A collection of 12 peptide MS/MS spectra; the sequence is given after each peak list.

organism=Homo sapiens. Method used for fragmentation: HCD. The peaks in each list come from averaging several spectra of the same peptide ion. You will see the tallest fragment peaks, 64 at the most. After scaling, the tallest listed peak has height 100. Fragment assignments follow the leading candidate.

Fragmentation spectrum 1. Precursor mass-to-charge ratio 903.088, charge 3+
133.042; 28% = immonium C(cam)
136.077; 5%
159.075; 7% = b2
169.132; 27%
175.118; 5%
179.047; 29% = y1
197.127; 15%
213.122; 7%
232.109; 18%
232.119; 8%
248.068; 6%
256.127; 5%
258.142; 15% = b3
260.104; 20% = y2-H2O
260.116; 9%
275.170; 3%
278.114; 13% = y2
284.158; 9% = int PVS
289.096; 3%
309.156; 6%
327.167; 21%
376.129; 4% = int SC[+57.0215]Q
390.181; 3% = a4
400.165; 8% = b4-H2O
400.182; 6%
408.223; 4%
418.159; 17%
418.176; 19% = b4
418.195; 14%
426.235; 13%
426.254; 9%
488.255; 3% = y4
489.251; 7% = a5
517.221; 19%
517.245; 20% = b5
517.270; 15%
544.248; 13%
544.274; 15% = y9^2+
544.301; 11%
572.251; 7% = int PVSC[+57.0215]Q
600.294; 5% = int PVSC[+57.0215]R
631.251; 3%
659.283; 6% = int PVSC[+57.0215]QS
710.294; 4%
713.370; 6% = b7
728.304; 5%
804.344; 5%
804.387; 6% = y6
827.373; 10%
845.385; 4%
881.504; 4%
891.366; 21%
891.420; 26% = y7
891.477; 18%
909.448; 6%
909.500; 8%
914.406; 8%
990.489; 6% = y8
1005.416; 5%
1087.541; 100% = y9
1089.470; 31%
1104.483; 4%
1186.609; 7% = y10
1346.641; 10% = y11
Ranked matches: {"SAVC[+57.0215]VPVSC[+57.0215]QSSVC[+57.0215]VPVSC[+57.0215]RPIVC[+57.0215]": "99%"}
Elemental formula: C110H187N33O36S5

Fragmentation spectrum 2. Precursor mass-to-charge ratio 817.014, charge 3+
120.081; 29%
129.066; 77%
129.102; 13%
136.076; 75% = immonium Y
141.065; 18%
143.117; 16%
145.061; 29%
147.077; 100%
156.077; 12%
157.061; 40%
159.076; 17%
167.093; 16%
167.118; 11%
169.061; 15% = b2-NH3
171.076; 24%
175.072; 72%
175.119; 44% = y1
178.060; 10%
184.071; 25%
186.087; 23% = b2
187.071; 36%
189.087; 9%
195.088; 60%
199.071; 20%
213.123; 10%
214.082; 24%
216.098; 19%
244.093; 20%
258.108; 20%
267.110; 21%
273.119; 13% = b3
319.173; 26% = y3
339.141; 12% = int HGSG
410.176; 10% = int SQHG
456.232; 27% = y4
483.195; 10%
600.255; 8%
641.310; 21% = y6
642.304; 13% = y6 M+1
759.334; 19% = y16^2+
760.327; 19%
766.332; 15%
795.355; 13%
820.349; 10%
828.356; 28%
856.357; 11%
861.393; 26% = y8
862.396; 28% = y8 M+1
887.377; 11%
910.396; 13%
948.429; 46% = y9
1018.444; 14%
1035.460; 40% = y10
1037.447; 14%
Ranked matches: {"GQSSGYSQHGSGSGHSSGYGQHGSR": "90%"}
Elemental formula: C97H141N37O39

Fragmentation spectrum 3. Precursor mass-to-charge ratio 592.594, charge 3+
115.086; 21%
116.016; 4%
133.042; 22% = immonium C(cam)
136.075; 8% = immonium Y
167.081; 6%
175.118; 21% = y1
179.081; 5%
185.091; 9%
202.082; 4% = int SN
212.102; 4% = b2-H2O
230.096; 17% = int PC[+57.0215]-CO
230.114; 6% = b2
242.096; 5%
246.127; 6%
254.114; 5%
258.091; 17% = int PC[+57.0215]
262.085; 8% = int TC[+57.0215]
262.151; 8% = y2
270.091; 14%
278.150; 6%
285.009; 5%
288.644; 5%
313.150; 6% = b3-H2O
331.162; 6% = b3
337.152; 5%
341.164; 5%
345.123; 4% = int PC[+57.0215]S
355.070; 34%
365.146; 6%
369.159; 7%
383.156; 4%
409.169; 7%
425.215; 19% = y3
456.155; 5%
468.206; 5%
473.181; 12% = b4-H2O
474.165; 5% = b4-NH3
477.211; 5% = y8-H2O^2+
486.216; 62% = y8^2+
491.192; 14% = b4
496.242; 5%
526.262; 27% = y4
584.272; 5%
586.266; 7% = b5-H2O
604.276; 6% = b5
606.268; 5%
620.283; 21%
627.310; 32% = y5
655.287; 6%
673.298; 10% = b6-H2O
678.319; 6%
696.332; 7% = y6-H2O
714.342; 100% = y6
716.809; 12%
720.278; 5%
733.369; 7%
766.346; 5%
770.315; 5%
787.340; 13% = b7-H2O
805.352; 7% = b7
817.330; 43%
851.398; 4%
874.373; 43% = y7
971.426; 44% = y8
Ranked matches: {"QTTC[+57.0215]ISNPC[+57.0215]STTYSR": "99%"}
Elemental formula: C70H114N22O28S2

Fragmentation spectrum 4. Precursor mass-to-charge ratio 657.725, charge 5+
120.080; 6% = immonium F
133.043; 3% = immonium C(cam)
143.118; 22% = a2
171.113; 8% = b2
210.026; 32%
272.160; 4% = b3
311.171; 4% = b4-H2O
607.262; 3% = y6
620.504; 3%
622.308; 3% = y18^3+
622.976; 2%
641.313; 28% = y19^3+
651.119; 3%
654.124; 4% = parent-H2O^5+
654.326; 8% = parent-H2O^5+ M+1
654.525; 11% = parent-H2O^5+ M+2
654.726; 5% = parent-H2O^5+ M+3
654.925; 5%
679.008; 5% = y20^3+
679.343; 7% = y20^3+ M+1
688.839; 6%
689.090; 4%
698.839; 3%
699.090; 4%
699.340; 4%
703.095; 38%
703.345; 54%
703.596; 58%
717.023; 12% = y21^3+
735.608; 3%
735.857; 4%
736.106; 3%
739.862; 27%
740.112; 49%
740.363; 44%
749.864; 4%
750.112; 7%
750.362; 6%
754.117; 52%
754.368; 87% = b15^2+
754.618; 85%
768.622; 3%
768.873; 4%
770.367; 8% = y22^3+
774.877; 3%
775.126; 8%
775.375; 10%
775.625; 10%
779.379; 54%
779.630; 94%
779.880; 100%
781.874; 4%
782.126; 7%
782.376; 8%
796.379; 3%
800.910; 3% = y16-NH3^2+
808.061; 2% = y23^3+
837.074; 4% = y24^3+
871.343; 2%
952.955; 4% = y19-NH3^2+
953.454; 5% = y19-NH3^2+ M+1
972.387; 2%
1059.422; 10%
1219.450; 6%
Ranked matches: {"GLTGFGSRSLC[+57.0215]NLGSC[+57.0215]GPRIAVGGFRAGSC[+57.0215]GR": "90%"}
Elemental formula: C135H222N48O42S3

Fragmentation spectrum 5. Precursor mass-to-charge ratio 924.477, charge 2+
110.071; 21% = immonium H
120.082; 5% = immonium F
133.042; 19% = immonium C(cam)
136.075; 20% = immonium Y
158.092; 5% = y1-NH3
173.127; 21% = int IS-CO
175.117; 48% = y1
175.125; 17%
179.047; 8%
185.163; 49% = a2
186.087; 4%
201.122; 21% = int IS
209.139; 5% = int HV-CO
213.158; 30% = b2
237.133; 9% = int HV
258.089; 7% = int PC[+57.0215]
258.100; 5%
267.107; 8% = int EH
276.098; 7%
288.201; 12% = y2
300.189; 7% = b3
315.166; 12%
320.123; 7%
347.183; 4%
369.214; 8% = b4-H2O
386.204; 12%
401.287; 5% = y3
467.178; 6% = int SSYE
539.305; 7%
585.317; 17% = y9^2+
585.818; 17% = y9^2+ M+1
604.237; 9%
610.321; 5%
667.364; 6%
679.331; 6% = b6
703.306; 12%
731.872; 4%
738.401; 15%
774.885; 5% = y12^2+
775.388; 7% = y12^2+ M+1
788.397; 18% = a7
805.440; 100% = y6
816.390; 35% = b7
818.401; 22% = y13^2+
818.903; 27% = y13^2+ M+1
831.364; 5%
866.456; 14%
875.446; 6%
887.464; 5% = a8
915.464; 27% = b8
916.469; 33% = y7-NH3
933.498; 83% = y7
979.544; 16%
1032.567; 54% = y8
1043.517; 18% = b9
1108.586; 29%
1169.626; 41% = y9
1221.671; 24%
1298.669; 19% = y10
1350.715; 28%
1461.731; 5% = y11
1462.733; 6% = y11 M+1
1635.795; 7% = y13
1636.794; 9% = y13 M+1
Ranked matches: {"VISSYEHVQPC[+57.0215]FIIR": "99%"}
Elemental formula: C84H130N22O23S

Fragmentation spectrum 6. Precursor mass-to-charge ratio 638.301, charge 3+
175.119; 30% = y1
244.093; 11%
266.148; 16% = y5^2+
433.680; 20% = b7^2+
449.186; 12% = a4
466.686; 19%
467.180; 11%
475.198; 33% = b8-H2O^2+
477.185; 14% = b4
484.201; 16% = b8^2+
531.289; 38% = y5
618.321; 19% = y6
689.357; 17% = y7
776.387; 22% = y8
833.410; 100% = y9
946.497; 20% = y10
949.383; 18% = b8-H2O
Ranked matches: {"SDHHFNQTIGSASPSTAR": "99%"}
Elemental formula: C79H121N27O29

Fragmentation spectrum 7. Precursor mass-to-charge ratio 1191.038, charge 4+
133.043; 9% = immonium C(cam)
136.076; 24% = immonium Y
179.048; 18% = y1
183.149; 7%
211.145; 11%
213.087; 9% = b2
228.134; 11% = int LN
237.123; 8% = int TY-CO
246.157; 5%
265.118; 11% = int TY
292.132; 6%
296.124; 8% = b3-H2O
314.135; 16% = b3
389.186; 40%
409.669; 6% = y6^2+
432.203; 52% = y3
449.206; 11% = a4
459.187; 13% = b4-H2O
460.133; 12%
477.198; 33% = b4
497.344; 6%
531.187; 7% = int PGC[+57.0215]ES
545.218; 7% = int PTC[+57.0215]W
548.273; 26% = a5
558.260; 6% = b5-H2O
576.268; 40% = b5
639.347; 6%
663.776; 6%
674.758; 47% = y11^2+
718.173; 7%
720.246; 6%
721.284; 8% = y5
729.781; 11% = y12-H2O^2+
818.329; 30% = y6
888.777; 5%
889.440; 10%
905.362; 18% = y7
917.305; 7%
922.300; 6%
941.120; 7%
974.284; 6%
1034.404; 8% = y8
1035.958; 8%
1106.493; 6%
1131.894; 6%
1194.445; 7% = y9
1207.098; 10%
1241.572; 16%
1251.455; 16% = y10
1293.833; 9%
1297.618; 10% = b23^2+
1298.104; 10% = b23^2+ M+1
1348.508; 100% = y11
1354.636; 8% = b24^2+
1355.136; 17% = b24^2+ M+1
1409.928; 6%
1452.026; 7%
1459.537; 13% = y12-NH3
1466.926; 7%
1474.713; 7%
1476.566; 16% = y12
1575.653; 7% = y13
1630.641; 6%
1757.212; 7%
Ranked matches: {"PDTYVPTC[+57.0215]WLLNNC[+57.0215]HPTPGLSGINLTTYVQPGC[+57.0215]ESPC[+57.0215]EPRC[+57.0215]": "90%"}
Elemental formula: C204H310N56O66S5

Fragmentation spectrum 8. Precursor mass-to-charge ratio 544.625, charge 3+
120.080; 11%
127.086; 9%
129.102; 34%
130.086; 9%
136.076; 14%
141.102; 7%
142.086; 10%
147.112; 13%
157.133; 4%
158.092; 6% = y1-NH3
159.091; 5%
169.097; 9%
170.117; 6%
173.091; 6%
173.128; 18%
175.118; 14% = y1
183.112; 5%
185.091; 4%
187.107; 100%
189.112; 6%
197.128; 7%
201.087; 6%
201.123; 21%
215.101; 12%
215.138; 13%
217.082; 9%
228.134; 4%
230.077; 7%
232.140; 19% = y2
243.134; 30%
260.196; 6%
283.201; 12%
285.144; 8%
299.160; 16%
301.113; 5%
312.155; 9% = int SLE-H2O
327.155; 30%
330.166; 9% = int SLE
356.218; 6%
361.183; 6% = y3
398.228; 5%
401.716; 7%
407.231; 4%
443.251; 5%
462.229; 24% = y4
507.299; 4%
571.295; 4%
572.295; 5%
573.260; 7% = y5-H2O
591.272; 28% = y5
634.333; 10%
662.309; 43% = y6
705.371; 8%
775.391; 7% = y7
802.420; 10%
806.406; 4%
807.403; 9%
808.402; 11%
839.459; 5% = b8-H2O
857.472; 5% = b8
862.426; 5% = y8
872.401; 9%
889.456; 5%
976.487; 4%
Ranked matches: {"LKQSLEASLAETEGR": "99%"}
Elemental formula: C68H118N20O26

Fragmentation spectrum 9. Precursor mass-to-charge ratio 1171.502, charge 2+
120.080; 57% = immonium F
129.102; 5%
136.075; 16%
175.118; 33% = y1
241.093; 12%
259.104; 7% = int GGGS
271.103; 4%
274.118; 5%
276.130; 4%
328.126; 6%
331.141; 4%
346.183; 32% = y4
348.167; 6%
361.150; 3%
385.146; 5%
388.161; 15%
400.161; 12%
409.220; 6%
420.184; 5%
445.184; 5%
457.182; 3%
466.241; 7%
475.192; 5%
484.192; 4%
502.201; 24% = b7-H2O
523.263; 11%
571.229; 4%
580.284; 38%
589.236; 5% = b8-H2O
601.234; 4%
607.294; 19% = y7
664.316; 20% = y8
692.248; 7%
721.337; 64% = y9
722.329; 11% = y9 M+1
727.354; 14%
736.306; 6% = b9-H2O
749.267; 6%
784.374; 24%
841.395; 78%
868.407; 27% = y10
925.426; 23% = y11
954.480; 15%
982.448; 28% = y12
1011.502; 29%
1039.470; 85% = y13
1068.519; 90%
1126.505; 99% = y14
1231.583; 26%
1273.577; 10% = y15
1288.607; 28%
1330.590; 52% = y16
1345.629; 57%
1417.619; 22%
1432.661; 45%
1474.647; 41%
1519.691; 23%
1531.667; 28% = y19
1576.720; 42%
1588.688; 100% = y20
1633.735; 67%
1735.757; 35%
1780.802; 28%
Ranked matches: {"GGFGGGSSFGGGSGFSGGGFGGGGFGGGR": "99%"}
Elemental formula: C101H136N32O34

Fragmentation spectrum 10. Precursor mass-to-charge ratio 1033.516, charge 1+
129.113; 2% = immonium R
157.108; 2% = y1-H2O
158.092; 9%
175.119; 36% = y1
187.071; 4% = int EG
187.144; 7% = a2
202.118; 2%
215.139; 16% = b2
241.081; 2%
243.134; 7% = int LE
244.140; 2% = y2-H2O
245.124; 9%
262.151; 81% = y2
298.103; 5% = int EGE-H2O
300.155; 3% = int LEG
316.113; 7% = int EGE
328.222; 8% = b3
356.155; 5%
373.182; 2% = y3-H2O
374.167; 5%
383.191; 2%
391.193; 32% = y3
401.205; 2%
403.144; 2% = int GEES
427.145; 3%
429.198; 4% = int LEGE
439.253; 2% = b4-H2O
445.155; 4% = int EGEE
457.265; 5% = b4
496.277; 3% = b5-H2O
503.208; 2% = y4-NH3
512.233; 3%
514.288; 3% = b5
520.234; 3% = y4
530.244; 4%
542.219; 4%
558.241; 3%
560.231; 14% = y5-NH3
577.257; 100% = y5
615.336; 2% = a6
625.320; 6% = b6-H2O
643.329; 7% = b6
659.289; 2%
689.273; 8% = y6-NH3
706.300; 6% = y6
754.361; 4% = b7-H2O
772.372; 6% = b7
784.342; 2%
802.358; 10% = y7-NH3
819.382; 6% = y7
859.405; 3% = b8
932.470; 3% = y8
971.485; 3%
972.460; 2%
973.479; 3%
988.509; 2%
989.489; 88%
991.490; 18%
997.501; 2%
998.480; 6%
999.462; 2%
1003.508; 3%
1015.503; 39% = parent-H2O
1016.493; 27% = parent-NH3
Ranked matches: {"TLLEGEESR": "99%"}
Elemental formula: C42H72N12O18

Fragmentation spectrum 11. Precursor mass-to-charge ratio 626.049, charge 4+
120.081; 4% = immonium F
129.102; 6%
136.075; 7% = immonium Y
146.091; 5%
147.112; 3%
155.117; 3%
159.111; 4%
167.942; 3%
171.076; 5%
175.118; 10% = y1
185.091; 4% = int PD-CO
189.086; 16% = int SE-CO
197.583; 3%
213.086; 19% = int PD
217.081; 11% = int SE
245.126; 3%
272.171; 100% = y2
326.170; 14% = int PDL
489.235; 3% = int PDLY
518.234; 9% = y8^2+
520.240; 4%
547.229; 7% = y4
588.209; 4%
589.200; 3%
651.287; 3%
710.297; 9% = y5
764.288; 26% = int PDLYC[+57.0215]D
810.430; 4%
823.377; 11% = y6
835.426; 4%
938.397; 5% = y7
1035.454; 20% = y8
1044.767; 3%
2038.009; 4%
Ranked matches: {"C[+57.0215]FMQKIKASRSEPDLYC[+57.0215]DPR": "90%"}
Elemental formula: C106H169N31O33S3

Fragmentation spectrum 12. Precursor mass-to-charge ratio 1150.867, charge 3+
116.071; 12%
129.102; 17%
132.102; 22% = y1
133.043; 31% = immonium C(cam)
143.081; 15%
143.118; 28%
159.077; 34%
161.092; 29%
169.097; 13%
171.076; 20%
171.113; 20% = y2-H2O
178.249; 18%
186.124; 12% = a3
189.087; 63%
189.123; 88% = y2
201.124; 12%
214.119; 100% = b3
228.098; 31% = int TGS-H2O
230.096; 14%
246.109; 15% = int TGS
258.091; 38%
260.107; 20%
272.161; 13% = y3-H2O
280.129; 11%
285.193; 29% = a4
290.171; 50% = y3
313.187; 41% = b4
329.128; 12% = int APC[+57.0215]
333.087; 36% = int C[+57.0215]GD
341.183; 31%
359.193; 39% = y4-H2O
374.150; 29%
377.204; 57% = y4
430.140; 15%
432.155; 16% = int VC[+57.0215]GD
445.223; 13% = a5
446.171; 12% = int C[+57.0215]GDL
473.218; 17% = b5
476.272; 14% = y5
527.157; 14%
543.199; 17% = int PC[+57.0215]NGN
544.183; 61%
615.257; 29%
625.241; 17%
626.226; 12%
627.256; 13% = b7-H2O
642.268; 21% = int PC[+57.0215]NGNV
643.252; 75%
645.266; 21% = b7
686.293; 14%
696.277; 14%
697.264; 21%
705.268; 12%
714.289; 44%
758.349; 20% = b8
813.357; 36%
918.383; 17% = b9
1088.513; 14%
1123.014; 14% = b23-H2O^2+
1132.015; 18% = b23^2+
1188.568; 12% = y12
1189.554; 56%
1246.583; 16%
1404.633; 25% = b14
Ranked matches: {"GGVVC[+57.0215]GDLC[+57.0215]VSGSRPVTGSVC[+57.0215]SAPC[+57.0215]NGNVAVSTGL": "90%"}
Elemental formula: C138H232N44O51S4